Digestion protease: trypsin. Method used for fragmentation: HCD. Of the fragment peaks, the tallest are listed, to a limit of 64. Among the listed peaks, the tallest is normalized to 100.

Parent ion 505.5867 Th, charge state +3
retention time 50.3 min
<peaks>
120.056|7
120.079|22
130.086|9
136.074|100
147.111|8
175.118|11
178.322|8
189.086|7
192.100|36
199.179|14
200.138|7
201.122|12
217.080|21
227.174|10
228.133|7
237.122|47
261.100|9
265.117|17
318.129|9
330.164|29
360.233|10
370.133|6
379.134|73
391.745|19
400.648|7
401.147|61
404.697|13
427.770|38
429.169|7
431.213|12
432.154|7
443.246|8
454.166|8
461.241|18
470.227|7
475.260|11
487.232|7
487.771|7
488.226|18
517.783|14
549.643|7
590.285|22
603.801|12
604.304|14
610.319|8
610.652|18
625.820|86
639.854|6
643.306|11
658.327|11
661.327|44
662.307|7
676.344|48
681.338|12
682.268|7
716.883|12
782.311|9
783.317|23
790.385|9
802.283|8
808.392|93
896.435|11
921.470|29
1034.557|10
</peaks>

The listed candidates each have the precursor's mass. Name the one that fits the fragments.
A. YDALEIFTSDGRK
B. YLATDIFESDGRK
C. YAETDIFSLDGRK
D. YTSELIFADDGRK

Best fit: D

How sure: confident
Interpreted peaks: F immonium 120.079, y1-NH3+ 130.086, Y immonium 136.074, y1+ 147.111, internal TS 189.086, internal LI-CO 199.179, internal SE 217.080, internal LI 227.174, a2+ 237.122, b2+ 265.117, internal TSE 318.129, internal SEL 330.164, y3+ 360.233, y7++ 404.697, internal TSEL 431.213, internal SELI 443.246, y8++ 461.241, y4+ 475.260, y9++ 517.783, y5+ 590.285, y11++ 625.820, y6-H2O+ 643.306, y6+ 661.327, y12++ 676.344, y7-H2O+ 790.385, y7+ 808.392, y8+ 921.470, y9+ 1034.557